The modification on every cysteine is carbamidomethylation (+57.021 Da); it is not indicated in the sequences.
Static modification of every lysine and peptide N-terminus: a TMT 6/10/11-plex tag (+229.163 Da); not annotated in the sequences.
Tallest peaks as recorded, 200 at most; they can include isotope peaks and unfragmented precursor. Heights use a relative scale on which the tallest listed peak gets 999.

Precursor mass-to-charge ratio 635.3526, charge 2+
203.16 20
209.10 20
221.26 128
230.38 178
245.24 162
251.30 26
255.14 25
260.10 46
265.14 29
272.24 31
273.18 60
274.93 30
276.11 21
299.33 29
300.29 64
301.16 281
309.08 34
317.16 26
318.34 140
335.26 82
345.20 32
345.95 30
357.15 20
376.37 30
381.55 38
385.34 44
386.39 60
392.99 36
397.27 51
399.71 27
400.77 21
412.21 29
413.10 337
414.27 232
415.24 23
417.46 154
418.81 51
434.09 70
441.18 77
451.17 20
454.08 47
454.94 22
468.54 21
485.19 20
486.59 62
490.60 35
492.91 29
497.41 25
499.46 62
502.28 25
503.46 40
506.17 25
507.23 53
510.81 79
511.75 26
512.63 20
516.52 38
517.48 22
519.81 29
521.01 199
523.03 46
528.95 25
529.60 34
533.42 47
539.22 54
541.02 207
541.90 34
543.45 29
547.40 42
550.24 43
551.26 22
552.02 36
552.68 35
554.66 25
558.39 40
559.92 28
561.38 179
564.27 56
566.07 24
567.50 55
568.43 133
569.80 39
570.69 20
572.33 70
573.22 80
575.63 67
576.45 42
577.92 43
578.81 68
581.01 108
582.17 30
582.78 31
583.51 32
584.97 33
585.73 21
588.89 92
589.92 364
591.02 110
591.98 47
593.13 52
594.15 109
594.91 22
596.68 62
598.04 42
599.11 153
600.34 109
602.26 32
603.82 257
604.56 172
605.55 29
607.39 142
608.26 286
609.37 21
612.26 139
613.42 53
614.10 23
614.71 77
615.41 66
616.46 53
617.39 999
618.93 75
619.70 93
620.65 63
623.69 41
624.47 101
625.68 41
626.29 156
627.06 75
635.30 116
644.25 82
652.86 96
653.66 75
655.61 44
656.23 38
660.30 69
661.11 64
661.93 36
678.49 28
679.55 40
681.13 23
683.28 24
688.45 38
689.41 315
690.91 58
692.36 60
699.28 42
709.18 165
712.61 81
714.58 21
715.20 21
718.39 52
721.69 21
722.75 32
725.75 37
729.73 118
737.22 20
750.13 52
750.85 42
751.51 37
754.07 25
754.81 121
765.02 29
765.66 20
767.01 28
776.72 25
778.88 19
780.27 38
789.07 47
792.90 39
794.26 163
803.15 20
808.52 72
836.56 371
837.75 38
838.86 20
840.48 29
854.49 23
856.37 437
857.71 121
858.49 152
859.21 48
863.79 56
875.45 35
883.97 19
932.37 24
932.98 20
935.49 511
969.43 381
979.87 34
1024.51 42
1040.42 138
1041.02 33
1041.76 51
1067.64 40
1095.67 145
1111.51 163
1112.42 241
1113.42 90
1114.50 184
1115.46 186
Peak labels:
  434.09 y3
  709.18 y5
  856.37 y6
  969.43 y7
  301.16 b1
  414.27 b2
  561.38 b3
  689.41 b4
  836.56 b5
  935.49 b6
  1095.67 b7
  273.18 a1
  626.29 precursor-18(2+)
  415.24 b2+i
  837.75 b5+i
First choice: AIFQFVCR (99%)
Modifications: only the fixed ones
Chemical formula: C56[13C]4H93N14[15N]O13S
Calculated mass: 1268.6903 Da
Mass error: +0.3 ppm
Share of listed intensity explained: 21%
Bonds covered: 7 of 7
Protein: Proteasome component ECM29 (ECM29, P38737)
Location: 237-244
Precursor neutral mass: 1268.691 Da
Stretches of unproven order: none

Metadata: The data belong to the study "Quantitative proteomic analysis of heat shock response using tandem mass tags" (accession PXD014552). Sample origin: Saccharomyces cerevisiae. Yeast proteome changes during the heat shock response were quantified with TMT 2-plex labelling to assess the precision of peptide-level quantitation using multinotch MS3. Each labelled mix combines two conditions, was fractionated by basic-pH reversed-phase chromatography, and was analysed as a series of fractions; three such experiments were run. Recorded for this sample: run type: fraction series; method: TMT 2-plex, multinotch SPS-MS3, Orbitrap Fusion; fraction: super-fraction 6. Expect fragment mass errors of up to 0.5 m/z.